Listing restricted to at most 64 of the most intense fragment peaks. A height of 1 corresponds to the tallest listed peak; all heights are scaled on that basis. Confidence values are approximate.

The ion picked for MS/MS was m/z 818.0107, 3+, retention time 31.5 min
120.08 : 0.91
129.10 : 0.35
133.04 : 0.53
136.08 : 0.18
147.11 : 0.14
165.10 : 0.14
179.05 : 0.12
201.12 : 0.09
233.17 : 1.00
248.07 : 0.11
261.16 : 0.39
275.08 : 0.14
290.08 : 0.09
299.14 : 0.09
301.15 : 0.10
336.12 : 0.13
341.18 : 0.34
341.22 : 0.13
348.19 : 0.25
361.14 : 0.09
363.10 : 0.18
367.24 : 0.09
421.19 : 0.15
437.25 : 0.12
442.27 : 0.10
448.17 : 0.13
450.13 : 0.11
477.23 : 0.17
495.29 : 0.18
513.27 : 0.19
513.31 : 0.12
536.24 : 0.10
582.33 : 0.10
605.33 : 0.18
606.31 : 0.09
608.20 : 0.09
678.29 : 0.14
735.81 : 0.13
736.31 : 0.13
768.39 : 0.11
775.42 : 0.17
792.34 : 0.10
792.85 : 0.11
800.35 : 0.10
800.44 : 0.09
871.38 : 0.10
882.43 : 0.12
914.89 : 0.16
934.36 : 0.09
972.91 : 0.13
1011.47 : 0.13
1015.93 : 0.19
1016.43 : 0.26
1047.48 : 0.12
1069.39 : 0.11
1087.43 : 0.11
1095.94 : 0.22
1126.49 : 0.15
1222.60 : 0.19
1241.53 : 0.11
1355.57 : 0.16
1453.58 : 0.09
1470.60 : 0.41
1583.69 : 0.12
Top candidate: LFC(triox)SDPSAIDNDDENYKESNK - 0.80; or another sequence or form - 0.20
Precursor neutral mass: 2451.010 Da
Assigned peaks: [(147.11, "y1+"), (348.19, "y3+"), (477.23, "y4+"), (605.33, "y5+"), (768.39, "y6+"), (882.43, "y7+"), (1011.47, "y8+"), (1241.53, "y10+"), (1355.57, "y11+"), (678.29, "y11++"), (1470.60, "y12+"), (735.81, "y12++"), (1583.69, "y13+"), (792.34, "y13++"), (871.38, "y15++"), (261.16, "b2+"), (129.10, "y1-H2O+"), (1453.58, "y12-NH3+"), (1087.43, "b19-H2O++"), (233.17, "a2+"), (120.08, "imm(F)"), (136.08, "imm(Y)"), (736.31, "y12++ M+1"), (792.85, "y13++ M+1")]

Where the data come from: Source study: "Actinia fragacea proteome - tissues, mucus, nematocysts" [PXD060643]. The specimen is from Actinia fragacea. The sample: extract: SDT buffer protein extract, trypsin digest. Digestion: trypsin. Run on Q Exactive HF, fragmented with HCD.